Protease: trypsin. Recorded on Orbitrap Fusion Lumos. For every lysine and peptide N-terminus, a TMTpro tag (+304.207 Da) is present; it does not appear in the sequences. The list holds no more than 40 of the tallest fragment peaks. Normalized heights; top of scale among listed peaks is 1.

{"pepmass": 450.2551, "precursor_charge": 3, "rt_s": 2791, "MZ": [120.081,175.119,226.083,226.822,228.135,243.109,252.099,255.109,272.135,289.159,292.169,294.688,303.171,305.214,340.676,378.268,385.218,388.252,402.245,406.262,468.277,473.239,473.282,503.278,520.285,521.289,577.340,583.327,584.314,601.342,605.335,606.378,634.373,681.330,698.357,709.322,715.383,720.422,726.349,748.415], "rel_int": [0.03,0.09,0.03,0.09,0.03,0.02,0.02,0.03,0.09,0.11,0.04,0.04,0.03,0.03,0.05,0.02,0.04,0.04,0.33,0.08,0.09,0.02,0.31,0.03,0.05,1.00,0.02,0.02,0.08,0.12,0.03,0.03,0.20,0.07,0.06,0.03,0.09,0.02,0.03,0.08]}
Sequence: TDINQALNR
Estimated confidence: almost certain
Elemental formula: C50[13C]7H98N16[15N]2O19
Mass error: +0.3 ppm
Explained intensity: 79%
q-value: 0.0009
Order taken from the database: none
Ion assignments: {"y1": 175.119, "y2": 289.159, "y3": 402.245, "y4": 473.282, "y5": 601.342, "y6": 715.383, "b1": 406.262, "b2": 521.289, "b3": 634.373, "b4": 748.415, "y2-NH3": 272.135, "y3-NH3": 385.218, "y5-NH3": 584.314, "y6-NH3": 698.357, "b2-H2O": 503.278, "a1": 378.268, "a3": 606.378, "a4": 720.422, "internal-IN": 228.135, "internal-NQ": 243.109, "cleaved tag": 305.214}